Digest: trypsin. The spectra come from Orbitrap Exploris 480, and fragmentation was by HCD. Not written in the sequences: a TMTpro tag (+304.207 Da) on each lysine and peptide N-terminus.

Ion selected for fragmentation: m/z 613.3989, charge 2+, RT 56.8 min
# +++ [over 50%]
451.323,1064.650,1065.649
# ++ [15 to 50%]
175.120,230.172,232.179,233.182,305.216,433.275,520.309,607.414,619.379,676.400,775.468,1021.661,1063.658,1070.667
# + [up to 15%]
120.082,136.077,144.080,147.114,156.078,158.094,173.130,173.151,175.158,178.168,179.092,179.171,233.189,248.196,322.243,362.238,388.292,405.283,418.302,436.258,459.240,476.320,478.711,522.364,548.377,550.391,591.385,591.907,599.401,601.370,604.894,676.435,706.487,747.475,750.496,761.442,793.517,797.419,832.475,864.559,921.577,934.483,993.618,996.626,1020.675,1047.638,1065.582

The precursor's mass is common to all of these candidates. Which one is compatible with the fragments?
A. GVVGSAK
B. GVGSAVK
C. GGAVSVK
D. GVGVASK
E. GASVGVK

Answer: E, GASVGVK.

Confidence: confident, 99%
Interpreted peaks: y1 at 451.32 | y2 at 550.39 | y3 at 607.41 | y4 at 706.49 | y5 at 793.52 | y6 at 864.56 | b1 at 362.24 | b2 at 433.28 | b3 at 520.31 | b4 at 619.38 | b5 at 676.40 | b6 at 775.47 | b4-H2O at 601.37 | a2 at 405.28 | a4 at 591.39 | a6 at 747.48 | whole tag at 305.22